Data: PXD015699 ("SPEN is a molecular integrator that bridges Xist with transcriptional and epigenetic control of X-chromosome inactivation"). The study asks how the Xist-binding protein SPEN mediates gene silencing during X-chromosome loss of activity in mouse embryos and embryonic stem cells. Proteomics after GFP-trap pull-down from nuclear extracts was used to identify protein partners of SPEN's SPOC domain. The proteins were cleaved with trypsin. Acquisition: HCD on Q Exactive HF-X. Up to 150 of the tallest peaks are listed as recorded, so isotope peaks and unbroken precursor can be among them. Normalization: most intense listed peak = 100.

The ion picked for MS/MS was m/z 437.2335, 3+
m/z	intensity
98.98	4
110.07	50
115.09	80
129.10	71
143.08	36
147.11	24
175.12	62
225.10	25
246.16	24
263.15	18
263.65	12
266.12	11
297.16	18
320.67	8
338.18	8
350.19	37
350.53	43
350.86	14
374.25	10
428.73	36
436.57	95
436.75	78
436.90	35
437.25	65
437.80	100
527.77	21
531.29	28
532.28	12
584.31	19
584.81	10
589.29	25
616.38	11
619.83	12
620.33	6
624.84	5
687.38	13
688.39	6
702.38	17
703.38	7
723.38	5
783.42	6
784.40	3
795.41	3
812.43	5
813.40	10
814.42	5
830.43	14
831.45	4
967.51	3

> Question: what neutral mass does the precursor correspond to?
A neutral mass of 1308.679 Da follows from (m/z − 1.00728) × 3.

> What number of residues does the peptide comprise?
13 residues.

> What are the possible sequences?
AALSHQLGSPSNK
Match probability: 99%
Close rivals: none

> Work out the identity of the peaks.
immonium H at 110.07, a2 at 115.09, y1-H2O at 129.10, b2 at 143.08, y1 at 147.11, SH internal at 225.10, HQ internal at 266.12, LSH internal at 338.18, y10²⁺ at 527.77, y11²⁺ at 584.31, y11²⁺ isotope at 584.81, y6 at 589.29, y12²⁺ at 619.83, y12²⁺ isotope at 620.33, y7 at 702.38, y7 isotope at 703.38, y8-H2O at 812.43, y8-NH3 at 813.40, y8 at 830.43

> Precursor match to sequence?
theoretical_mz=437.2335; error=0.0 ppm.